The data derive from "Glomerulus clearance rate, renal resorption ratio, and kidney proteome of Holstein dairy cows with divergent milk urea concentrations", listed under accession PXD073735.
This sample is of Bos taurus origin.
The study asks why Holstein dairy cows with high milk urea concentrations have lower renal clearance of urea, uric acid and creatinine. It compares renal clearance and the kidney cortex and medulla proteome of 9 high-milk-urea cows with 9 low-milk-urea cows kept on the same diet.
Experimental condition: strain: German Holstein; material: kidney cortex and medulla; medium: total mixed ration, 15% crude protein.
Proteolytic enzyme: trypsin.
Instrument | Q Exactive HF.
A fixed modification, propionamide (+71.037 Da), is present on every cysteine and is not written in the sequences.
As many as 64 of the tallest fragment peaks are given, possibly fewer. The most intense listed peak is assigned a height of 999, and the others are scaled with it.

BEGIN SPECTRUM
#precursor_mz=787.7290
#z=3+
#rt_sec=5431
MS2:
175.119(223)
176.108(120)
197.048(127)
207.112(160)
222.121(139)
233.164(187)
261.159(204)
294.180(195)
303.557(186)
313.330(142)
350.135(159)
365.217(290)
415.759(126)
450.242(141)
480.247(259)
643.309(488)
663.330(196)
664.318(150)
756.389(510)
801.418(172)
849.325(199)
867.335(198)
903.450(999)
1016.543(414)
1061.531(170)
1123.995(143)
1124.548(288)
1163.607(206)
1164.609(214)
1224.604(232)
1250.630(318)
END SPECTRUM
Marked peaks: y2 +FK 294.180, y3 +A 365.217, y4 +D 480.247, y5 +Y 643.309, y6 +I 756.389, y7 +F 903.450, y8 +I 1016.543, y9 +F 1163.607, y10 +S 1250.630, b8-H2O 867.335, int(FI-CO) 233.164, int(FI) 261.159, int(YDA) 350.135, y9 isotope 1164.609
Candidate sequences: {"FTEEGFSSLISFIFIYDAFK": "90%"}
Monoisotopic mass: 2360.1617 Da; Precursor error: +1.5 ppm; Intensity explained: 61%; Bond coverage: 9 of 19; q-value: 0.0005; Species: Bos taurus; Precursor neutral mass: 2360.165 Da; Residues the ladder does not order: F1-I10, F19-K20